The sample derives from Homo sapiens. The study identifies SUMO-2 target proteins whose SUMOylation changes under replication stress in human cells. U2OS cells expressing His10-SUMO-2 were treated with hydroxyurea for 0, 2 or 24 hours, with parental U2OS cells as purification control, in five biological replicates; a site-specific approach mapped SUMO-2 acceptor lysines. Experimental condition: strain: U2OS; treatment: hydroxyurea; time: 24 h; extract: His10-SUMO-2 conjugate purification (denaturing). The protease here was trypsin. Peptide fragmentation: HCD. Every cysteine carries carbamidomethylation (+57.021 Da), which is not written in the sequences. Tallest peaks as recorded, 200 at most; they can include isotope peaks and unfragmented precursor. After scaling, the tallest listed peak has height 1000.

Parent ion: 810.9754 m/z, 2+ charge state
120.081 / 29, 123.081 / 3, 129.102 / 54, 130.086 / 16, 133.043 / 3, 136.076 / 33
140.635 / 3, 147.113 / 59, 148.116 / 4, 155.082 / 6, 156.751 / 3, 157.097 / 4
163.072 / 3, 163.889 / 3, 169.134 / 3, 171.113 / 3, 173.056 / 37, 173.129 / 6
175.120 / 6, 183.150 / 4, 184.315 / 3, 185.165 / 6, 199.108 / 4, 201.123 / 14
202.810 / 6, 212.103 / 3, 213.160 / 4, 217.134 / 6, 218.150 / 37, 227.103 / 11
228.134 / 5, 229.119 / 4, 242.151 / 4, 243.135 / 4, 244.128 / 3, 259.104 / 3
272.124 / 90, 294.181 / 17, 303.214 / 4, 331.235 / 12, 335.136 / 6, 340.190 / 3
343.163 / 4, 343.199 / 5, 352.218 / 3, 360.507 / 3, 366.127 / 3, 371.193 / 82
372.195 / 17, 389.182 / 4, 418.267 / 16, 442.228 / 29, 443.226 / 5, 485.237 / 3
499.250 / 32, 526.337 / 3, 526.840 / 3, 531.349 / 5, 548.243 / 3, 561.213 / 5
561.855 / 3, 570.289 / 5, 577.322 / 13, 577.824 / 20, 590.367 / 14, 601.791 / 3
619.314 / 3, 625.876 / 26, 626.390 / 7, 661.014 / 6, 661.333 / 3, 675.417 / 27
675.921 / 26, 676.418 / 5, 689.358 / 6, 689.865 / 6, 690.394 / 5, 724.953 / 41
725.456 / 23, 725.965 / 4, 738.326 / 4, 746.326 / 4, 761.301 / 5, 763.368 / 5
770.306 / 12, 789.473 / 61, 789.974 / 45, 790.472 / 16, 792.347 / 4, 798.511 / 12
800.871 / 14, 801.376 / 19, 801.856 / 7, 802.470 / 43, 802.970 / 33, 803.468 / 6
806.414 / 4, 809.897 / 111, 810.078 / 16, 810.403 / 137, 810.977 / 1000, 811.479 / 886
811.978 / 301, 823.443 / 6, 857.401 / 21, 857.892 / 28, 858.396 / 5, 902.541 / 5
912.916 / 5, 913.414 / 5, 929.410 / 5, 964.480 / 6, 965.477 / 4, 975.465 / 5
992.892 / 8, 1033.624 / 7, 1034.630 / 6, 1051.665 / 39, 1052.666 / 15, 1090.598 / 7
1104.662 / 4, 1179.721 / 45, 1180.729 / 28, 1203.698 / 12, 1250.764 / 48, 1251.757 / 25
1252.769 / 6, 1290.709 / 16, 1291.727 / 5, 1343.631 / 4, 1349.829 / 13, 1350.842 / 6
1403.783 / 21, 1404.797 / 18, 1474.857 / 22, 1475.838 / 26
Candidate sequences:
#1 [Carbamyl]-EVVAGAPRPGLLSLAK (prob. 99%)
Mods: carbamylation on the N-terminus
Monoisotopic mass: 1619.9359 Da
Error: +0.2 ppm
Explained intensity: 78%
Bond coverage: 12 of 15
From protein: Protein Wiz (WIZ, O95785)
Residues: 940-955
Residues the ladder does not order: P7-R8, P9-L11
Assigned peaks: 129.102 [y1-H2O] | 130.086 [y1-NH3] | 147.113 [y1] | 148.116 [y1 13C] | 155.082 [internal PG] | 171.113 [internal VA] | 173.056 [b1] | 201.123 [y2-NH3] | 218.150 [y2] | 228.134 [internal VAG] | 244.128 [a2] | 272.124 [b2] | 331.235 [y3] | 343.199 [a3] | 371.193 [b3] | 372.195 [b3 13C] | 418.267 [y4] | 442.228 [b4] | 499.250 [b5] | 526.337 [y10++] | 526.840 [y10++ 13C] | 531.349 [y5] | 561.855 [y11++] | 570.289 [b6] | 590.367 [y12++] | 625.876 [y13++] | 675.417 [y14++] | 675.921 [y14++ 13C] | 676.418 [y14++ 13C2] | 724.953 [y15++] | 725.456 [y15++ 13C] | 798.511 [y8] | 802.470 [parent-NH3++] | 802.970 [parent-NH3++ 13C] | 803.468 [parent-NH3++ 13C2] | 806.414 [b8-NH3] | 810.977 [parent++] | 811.479 [parent++ 13C] | 811.978 [parent++ 13C2] | 823.443 [b8] | 1051.665 [y10] | 1052.666 [y10 13C] | 1090.598 [b11] | 1179.721 [y12] | 1180.729 [y12 13C] | 1203.698 [b12] | 1250.764 [y13] | 1251.757 [y13 13C] | 1252.769 [y13 13C2] | 1290.709 [b13] | 1349.829 [y14] | 1350.842 [y14 13C] | 1474.857 [b15]